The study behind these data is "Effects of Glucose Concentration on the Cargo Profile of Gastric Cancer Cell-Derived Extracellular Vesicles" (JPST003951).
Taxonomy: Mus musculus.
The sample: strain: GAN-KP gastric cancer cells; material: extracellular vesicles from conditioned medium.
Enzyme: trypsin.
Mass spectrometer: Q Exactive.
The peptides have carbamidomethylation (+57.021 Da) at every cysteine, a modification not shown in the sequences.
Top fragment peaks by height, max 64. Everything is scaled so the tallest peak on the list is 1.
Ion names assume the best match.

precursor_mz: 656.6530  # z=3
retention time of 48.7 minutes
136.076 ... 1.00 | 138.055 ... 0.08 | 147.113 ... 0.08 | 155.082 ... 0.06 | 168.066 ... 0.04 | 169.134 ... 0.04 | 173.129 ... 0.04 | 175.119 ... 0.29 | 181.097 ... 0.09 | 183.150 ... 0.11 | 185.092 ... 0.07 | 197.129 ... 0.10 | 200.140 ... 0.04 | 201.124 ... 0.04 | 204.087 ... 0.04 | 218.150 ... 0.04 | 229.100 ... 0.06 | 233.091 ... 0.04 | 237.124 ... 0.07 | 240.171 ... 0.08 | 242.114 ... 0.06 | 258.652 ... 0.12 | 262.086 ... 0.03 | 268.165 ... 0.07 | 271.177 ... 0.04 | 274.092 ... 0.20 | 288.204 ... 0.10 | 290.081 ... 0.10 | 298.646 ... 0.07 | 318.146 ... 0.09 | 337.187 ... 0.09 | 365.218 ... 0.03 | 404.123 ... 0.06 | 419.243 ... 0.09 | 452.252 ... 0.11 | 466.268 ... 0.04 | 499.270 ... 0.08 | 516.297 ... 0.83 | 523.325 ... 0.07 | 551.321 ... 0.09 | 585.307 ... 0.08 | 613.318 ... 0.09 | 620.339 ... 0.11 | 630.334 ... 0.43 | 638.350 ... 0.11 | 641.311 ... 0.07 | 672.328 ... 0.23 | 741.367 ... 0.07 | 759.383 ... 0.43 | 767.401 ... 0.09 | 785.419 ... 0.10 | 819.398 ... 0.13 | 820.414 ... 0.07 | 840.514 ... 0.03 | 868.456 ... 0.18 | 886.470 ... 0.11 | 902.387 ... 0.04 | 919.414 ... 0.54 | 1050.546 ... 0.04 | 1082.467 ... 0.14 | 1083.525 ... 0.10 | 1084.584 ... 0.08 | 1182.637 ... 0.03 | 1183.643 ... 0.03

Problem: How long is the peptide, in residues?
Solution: It has 17 residues.

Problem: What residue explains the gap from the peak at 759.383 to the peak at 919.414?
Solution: Between the peaks lies a gap of 160.031, matching cysteine (C) with carbamidomethylation, for which the residue mass is 160.031.

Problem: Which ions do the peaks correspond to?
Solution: 175.119 = y1 +R | 288.204 = y2 +I | 419.243 = y3 +M | 516.297 = y4 +P | 258.652 = y4²⁺ | 630.334 = y5 +N | 759.383 = y6 +E | 919.414 = y7 +C | 1082.467 = y8 +Y | 197.129 = b2 +VP | 551.321 = b6 | 638.350 = b7 +S | 785.419 = b8 +F | 886.470 = b9 +T | 271.177 = y2-NH3 | 499.270 = y4-NH3 | 613.318 = y5-NH3 | 741.367 = y6-H2O | 902.387 = y7-NH3 | 620.339 = b7-H2O | 868.456 = b9-H2O | 169.134 = a2 | 523.325 = a6 | 155.082 = int PG | 173.129 = int IS-CO | 185.092 = int PS | 201.124 = int IS | 229.100 = int PM | 242.114 = int SPG | 262.086 = int CE-CO | 268.165 = int PGI | 290.081 = int CE | 404.123 = int CEN | 452.252 = int PSPGI | 136.076 = imm(Y)

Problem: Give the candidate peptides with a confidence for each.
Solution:
* VPSPGISFTYCENPMIR (firm, 99%)

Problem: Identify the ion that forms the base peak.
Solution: The peak at m/z 136.076 is imm(Y): the immonium ion of tyrosine.

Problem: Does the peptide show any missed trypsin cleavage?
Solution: Missed sites: 0.

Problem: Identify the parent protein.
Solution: Plexin-B2 (Plxnb2, B2RXS4), residues 973 to 989; number of other genes with the same peptide: 1.